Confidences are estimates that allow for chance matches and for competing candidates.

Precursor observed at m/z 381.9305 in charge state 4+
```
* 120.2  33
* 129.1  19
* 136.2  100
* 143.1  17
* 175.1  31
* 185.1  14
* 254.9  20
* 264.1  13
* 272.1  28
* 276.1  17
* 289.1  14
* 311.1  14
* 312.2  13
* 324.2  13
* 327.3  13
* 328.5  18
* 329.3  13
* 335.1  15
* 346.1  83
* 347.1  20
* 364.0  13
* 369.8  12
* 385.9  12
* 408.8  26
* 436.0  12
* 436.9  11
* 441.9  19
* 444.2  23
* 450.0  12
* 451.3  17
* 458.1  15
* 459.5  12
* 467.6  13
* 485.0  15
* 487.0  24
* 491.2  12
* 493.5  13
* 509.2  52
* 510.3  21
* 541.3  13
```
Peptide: FKHQC[Carbamidomethyl]DVTYGNR (confidence 99%)
PTMs: carbamidomethylation on C5
Elemental formula: C65H97N21O20S
Theoretical neutral mass: 1523.6939 Da
Intensity explained: 52%
Bond coverage: 8 of 11
Precursor neutral mass: 1523.693 Da
Order taken from the database: F1-K2, H3-Q4, C5-D6
Interpreted peaks: 175.1 -> y1, 289.1 -> y2, 346.1 -> y3, 509.2 -> y4, 276.1 -> b2, 541.3 -> b4, 408.8 -> b6²⁺, 458.1 -> b7²⁺, 272.1 -> y2-NH3, 491.2 -> y4-H2O, 120.2 -> Imm-F, 136.2 -> Imm-Y, 510.3 -> y4 13C

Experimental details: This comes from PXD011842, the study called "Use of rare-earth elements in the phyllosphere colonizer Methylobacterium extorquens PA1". Species of origin: Methylorubrum extorquens PA1. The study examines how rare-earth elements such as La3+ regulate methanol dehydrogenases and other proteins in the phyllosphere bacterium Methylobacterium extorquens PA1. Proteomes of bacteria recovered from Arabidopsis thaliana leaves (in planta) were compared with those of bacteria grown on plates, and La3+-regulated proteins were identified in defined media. Sample details: strain: PA1; material: bacterial cells. Proteins were digested with trypsin. The spectra come from Orbitrap Fusion, and fragmentation was by HCD. The fragment scans are low resolution (about ±0.5 m/z).